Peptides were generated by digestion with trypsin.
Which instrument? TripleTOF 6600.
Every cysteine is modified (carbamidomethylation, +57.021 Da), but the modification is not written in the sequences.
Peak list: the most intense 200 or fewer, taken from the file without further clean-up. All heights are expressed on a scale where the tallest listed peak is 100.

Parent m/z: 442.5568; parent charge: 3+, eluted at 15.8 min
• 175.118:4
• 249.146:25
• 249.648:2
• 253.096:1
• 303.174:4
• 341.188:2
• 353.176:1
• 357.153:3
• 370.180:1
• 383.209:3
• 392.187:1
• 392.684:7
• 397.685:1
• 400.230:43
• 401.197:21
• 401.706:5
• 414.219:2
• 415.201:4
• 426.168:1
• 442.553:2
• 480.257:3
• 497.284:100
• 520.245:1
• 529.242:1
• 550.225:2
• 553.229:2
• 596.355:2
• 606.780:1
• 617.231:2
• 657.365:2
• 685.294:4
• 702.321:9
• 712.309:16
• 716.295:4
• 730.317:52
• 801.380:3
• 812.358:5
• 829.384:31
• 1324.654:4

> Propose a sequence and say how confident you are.
LYHDSNVPPQR [0.99]

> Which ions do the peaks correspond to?
175.118 [y1], 249.146 [y4^2+], 249.648 [y4^2+ 13C], 253.096 [int. HD], 303.174 [y2], 357.153 [b6-NH3^2+], 383.209 [y3-NH3], 400.230 [y3], 414.219 [b3], 415.201 [b7^2+], 480.257 [y4-NH3], 497.284 [y4], 529.242 [b4], 596.355 [y5], 702.321 [a6], 712.309 [b6-H2O], 730.317 [b6], 812.358 [b7-NH3], 829.384 [b7]

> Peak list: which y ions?
y1, y2, y3, y4 and y5.

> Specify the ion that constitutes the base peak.
Peak at m/z 497.284, assigned y4: the last 4 residues (PPQR), charge 1+.

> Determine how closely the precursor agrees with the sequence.
m/z calculated: 442.5581. Resulting error: -2.9 ppm.